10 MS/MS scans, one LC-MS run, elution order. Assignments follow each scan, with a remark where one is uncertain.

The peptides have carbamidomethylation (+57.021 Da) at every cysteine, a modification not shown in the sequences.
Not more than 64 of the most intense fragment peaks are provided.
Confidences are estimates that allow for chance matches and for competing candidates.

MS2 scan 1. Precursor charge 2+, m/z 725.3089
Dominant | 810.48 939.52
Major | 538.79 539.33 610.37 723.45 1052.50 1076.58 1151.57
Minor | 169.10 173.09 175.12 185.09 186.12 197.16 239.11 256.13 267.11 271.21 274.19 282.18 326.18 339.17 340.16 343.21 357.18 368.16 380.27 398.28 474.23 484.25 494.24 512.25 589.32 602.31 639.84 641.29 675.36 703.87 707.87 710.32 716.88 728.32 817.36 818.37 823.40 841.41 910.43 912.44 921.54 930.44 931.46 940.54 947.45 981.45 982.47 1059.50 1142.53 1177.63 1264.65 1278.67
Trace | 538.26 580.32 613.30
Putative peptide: NEM[Oxidation]EIGENNPMR - 90%
PTMs: oxidation on M3
Chemical formula: C56H92N18O23S2
Precursor error: +0.6 ppm
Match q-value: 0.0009
Protein: Peptidase M16-like protein, possible Zn-dependent (Rmet_5911, Q1LAQ6)
Protein positions: 185-196
Residues the ladder does not order: N1-M3, G6-M11
Interpreted peaks:
* 175.12 = y1+
* 817.36 = y7+
* 930.44 = y8+
* 1059.50 = y9+
* 912.44 = y8-H2O+
* 1142.53 = y10-CH4SO+
Likely also present: TATTHESLAPVPAR/2 at m/z 725.89, with b2+ 173.09, y3+ 343.21, b5+ 512.25, y5+ 539.33, y6+ 610.37, b6+ 641.29, y7+ 723.45, b7+ 728.32, y8+ 810.48, b8+ 841.41, y9+ 939.52, y10+ 1076.58, y11+ 1177.63, y12+ 1278.67

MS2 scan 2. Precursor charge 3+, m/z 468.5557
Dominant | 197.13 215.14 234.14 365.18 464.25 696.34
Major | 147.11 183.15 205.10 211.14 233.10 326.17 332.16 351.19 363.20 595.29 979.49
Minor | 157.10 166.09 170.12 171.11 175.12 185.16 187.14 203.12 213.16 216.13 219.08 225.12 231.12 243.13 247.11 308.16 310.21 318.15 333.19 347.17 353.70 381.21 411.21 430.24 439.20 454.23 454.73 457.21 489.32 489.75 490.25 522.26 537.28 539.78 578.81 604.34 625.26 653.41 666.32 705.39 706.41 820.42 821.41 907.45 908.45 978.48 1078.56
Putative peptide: TDAHEALEGFGTR - 90%
PTMs: none
Chemical formula: C59H90N18O22
Precursor error: -1.7 ppm
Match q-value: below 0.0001
Protein: Geranyltranstransferase (ispA, Q1LK33)
Protein positions: 266-278
Residues the ladder does not order: T1-H4, E5-A6, G9-F10, G11-T12
Interpreted peaks:
* 175.12 = y1+
* 333.19 = y3+
* 537.28 = y5+
* 666.32 = y6+
* 979.49 = y9+
* 490.25 = y9++
* 625.26 = b6+
Likely also present: IPLVASDTDSVKR/3 at m/z 467.60, with b2+ 211.14, y4+ 489.32, y5+ 604.34, y6+ 705.39, y7+ 820.42, y8+ 907.45

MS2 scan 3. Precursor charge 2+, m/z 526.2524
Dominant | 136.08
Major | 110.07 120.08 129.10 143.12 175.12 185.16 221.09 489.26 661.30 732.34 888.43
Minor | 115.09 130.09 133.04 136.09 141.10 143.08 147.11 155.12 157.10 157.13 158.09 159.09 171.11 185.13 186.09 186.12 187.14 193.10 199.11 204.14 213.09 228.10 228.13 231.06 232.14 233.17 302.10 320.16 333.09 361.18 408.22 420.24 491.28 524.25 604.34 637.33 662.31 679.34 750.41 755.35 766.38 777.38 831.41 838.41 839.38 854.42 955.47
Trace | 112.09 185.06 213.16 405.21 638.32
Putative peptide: YGVAGDWAGR - 99%
PTMs: none
Chemical formula: C47H66N14O14
Precursor error: +1.9 ppm
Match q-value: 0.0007
Protein: Cytochrome c family protein (Rmet_3473, Q1LHN1)
Protein positions: 106-115
Residues the ladder does not order: G5-D6, W7-A8
Interpreted peaks:
* 175.12 = y1+
* 232.14 = y2+
* 489.26 = y4+
* 661.30 = y6+
* 732.34 = y7+
* 831.41 = y8+
* 888.43 = y9+
* 221.09 = b2+
* 320.16 = b3+
* 158.09 = y1-NH3+
* 193.10 = a2+
* 129.10 = internal GV-CO
* 143.12 = internal VA-CO
* 157.10 = internal GV
* 171.11 = internal VA
* 228.13 = internal GVA
* 112.09 = R-NH3 immonium
* 136.08 = Y immonium
* 159.09 = W immonium

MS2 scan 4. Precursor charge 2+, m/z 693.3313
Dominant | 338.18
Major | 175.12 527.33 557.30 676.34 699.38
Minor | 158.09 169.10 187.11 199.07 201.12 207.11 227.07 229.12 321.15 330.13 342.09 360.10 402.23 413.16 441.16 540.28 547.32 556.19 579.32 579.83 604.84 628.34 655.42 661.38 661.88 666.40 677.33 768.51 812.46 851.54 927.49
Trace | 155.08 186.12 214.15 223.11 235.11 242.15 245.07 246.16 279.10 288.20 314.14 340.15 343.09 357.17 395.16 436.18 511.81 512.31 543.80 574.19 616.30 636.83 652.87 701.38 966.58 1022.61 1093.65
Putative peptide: EDDVDLAAPGVER - 99%
PTMs: none
Chemical formula: C57H92N16O24
Precursor error: +0.7 ppm
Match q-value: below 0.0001
Protein: Multi-ubiquitin domain-containing protein (Rmet_3358, Q1LHZ6)
Protein positions: 117-129
Residues the ladder does not order: E1-D2, P9-E12
Interpreted peaks:
* 175.12 = y1+
* 557.30 = y5+
* 628.34 = y6+
* 699.38 = y7+
* 812.46 = y8+
* 927.49 = y9+
* 245.07 = b2+
* 360.10 = b3+
* 574.19 = b5+
* 158.09 = y1-NH3+
* 540.28 = y5-NH3+
* 227.07 = b2-H2O+
* 342.09 = b3-H2O+
* 441.16 = b4-H2O+
* 556.19 = b5-H2O+

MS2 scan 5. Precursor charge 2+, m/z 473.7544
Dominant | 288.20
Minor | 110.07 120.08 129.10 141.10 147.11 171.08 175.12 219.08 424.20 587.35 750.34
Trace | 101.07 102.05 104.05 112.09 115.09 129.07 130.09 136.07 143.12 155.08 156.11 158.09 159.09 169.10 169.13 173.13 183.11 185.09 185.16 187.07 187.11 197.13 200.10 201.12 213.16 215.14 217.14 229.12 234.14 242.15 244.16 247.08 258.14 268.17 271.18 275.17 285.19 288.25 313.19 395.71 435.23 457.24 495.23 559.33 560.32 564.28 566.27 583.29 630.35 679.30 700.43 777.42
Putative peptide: DMLGAALQK - 90%
PTMs: none
Chemical formula: C40H71N11O13S
Precursor error: -1.2 ppm
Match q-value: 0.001
Protein: Proline-rich protein (Rmet_1576, Q1LN17)
Protein positions: 192-200
Residues the ladder does not order: D1-M2, G4-L7
Interpreted peaks:
* 147.11 = y1+
* 275.17 = y2+
* 587.35 = y6+
* 700.43 = y7+
* 247.08 = b2+
* 129.10 = y1-H2O+
* 130.09 = y1-NH3+
* 258.14 = y2-NH3+
* 219.08 = a2+
* 101.07 = Q immonium
* 104.05 = M immonium

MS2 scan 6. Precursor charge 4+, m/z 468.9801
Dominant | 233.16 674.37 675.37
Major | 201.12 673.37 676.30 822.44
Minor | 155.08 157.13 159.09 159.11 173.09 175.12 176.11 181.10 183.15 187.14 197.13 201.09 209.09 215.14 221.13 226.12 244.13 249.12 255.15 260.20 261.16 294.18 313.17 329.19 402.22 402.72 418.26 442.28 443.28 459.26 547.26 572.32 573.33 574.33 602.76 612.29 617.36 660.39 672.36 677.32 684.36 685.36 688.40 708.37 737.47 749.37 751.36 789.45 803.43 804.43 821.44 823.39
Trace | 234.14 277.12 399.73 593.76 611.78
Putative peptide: EPPLTLEGTADHWNHR - 90%
PTMs: none
Chemical formula: C82H121N25O26
Precursor error: -0.1 ppm
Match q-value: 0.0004
Protein: catalase (katA, Q1LBL8)
Protein positions: 398-413
Residues the ladder does not order: E1-L6, G8-D11, W13-H15
Interpreted peaks:
* 175.12 = y1+
* 612.29 = y4+
* 749.37 = y5+
* 547.26 = y9++
* 611.78 = y10++
* 602.76 = y10-H2O++
* 209.09 = b2-H2O+
* 159.09 = W immonium

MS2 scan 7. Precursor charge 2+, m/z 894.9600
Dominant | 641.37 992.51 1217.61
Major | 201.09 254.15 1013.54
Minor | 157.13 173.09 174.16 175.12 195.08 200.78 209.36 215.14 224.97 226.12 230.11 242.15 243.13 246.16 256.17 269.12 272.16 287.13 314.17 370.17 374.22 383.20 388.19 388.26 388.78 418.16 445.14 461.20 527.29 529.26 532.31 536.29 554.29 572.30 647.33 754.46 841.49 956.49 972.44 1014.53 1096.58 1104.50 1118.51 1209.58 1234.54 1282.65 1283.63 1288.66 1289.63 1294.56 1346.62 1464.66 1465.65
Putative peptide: TQGTLAPQPTFDASAGVK - 90%
PTMs: none
Chemical formula: C78H125N21O27
Precursor error: +0.0 ppm
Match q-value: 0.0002
Protein: TRAP-type C4-dicarboxylate transport system, periplasmic component (Rmet_4846, Q1LDR8)
Protein positions: 73-90
Residues the ladder does not order: T1-Q2, P7-Q8, P9-F11, A13-K18
Interpreted peaks:
* 532.31 = y6+
* 647.33 = y7+
* 992.51 = y10+
* 1217.61 = y12+
* 1288.66 = y13+
* 230.11 = b2+
* 287.13 = b3+
* 388.19 = b4+
* 572.30 = b6+
* 269.12 = b3-H2O+
* 370.17 = b4-H2O+
* 554.29 = b6-H2O+
* 254.15 = internal GTL-H2O
* 272.16 = internal GTL
* 461.20 = internal PTFD
Likely also present: AEIEGEM[Oxidation]GDSLPGLQAR/2 at m/z 894.93, with y1+ 175.12, b2+ 201.09, y2+ 246.16, b3+ 314.17, y3+ 374.22, y6+ 641.37, y8+ 841.49, y10+ 1013.54

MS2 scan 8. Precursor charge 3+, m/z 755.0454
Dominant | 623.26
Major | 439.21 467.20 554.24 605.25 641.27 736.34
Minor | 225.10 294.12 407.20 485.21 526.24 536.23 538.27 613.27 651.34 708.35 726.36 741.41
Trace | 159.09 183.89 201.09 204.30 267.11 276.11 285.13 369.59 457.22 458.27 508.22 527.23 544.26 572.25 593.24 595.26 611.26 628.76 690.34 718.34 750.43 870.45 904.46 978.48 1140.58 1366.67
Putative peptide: HETAVLVM[Oxidation]PEGNVEPWPVSR - 90%
PTMs: oxidation on M8
Chemical formula: C100H155N27O31S
Precursor error: +1.8 ppm
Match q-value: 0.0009
Protein: Xcc1710-like domain-containing protein (Rmet_1968, Q1LLX9)
Protein positions: 29-48
Residues the ladder does not order: H1-E2, T3-V5, P9-E10, G11-V13, P15-W16, P17-R20
Interpreted peaks:
* 458.27 = y4+
* 741.41 = y6+
* 870.45 = y7+
* 1140.58 = y10+
* 1366.67 = y12+
* 267.11 = b2+
* 538.27 = b5+
* 651.34 = b6+
* 750.43 = b7+
* 904.46 = y16-NH3++
* 159.09 = W immonium

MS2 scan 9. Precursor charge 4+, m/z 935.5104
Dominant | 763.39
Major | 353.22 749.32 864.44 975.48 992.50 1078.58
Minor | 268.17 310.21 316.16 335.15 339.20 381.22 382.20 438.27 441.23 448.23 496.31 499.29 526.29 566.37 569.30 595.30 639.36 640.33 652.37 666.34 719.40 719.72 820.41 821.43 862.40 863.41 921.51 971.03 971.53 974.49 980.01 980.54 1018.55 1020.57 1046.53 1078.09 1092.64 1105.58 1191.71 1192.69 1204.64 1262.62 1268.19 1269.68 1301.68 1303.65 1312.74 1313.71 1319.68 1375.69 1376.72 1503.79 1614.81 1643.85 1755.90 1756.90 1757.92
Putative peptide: [Gln->pyro-Glu]-QIGVPVLTDIHEIDEIKPVAAVVDVLQTPAFLCR - 90%
PTMs: cyclisation to pyroglutamate on the N-terminus
Chemical formula: C170H276N42O50S
Precursor error: +1.6 ppm
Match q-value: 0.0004
Protein: 2-dehydro-3-deoxyphosphooctonate aldolase (kdsA, Q1LPI7)
Protein positions: 82-115
Residues the ladder does not order: Q1-I2, G3-V4, P5-I16, K17-V23, C33-R34
Interpreted peaks:
* 335.15 = y2+
* 448.23 = y3+
* 595.30 = y4+
* 666.34 = y5+
* 763.39 = y6+
* 382.20 = y6++
* 864.44 = y7+
* 992.50 = y8+
* 1105.58 = y9+
* 1204.64 = y10+
* 1319.68 = y11+
* 1757.92 = y32++
* 381.22 = b4+
* 1755.90 = b16+
* 1268.19 = b24++
* 974.49 = y8-H2O+
* 975.48 = y8-NH3+
* 1301.68 = y11-H2O+
* 821.43 = y15-H2O++
* 353.22 = a4+
* 268.17 = internal PVA
* 310.21 = internal PVL
* 316.16 = internal PAF
* 339.20 = internal PVAA
* 438.27 = internal PVAAV
* 526.29 = internal PVLTD
* 1756.90 = b16+ isotope

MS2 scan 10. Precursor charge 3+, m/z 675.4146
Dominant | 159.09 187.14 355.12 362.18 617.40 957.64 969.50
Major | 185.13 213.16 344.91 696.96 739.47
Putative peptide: VGAM[Oxidation]IEIPAAVLLLPLFLK - 60%; else none of these - 40%
Interpreted peaks:
* 617.40 = y5+
* 969.50 = b10+

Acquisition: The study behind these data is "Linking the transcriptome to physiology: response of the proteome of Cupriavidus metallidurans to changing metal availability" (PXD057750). The sample derives from Cupriavidus metallidurans CH34. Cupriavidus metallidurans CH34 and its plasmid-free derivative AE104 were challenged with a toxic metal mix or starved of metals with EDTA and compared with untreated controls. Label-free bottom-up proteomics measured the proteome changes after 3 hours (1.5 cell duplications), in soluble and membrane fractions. Conditions of this sample: medium: Tris-buffered mineral salt medium with sodium gluconate. Enzyme used for proteolysis: trypsin. Instrument: Orbitrap Exploris 480, HCD.